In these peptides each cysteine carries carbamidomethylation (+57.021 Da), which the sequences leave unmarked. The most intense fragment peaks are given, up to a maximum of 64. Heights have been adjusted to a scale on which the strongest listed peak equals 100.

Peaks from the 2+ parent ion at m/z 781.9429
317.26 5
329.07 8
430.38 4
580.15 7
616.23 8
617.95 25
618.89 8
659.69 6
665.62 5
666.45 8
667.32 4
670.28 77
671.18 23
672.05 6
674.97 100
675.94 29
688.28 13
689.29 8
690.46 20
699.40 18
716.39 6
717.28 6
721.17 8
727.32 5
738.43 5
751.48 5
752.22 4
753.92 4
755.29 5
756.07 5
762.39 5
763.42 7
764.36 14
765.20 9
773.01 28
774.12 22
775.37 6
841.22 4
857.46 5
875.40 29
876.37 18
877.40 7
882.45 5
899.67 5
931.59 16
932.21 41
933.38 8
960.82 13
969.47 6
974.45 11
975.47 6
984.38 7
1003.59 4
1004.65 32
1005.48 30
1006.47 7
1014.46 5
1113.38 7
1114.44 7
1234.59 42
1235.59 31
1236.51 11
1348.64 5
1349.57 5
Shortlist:
  TLNPYVTGTSVIGIK, probability 99%
Elemental formula: C71H119N17O22
Theoretical neutral mass: 1561.8716 Da
Mass error: -0.2 ppm
Explained intensity: 49%
Bonds covered: 6 of 14
Observed mass: 1561.871 Da
Annotated peaks:
mz,ion
674.97,y13^2
670.28,b6-H2O
1234.59,y12
1235.59,y12 isotope
875.40,y9
773.01,p-H2O^2
617.95,y12^2
876.37,y9 isotope
699.40,y7-H2O
688.28,b6
974.45,y10
616.23,y6
329.07,b3
975.47,y10 isotope
1348.64,y13
317.26,y3
1349.57,y13 isotope
857.46,y9-H2O

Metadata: The peptides come from proteins digested with trypsin. For these spectra the fragmentation method was CID. Fragment masses are of low resolution, good to about 0.5 m/z.